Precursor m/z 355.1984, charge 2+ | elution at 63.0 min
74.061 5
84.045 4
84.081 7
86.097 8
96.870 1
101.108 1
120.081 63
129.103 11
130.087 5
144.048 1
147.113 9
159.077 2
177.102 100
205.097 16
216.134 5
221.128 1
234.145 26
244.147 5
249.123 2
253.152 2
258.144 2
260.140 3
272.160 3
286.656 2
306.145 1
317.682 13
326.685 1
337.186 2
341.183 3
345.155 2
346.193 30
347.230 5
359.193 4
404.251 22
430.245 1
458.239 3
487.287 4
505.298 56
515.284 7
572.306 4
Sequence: GFTGLSK [near certain]
Formula: C32H52N8O10 | Monoisotopic mass: 708.3806 Da | Precursor mass error: +2.3 ppm | Share of listed intensity explained: 93% | Bond coverage: 6 of 6 | Protein match: Low-affinity Fe(2+) transport protein (FET4, P40988) | Protein positions: 74-80 | Species: Saccharomyces cerevisiae | Measured neutral mass: 708.382 Da
Identified fragments:
147.113	y1+
234.145	y2+
347.230	y3+
404.251	y4+
505.298	y5+
253.152	y5++
326.685	y6++
205.097	b2+
306.145	b3+
129.103	y1-H2O+
130.087	y1-NH3+
216.134	y2-H2O+
487.287	y5-H2O+
244.147	y5-H2O++
317.682	y6-H2O++
345.155	b4-H2O+
458.239	b5-H2O+
177.102	a2+
346.193	precursor-H2O++
159.077	int. TG
221.128	int. FT-CO
249.123	int. FT
258.144	int. GLS
272.160	int. TGL
359.193	int. TGLS
74.061	imm. T
84.081	imm. K-NH3
86.097	imm. L/I
101.108	imm. K
120.081	imm. F

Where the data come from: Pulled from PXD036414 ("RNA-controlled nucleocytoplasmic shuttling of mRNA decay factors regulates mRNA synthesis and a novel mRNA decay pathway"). Source species: Saccharomyces cerevisiae. Recorded for this sample: treatment: anti-FLAG pull-down (bait Xrn1-FLAG); extract: SDS-PAGE in-gel tryptic digest. The digest was prepared with trypsin. Spectra were recorded on Q Exactive using HCD fragmentation.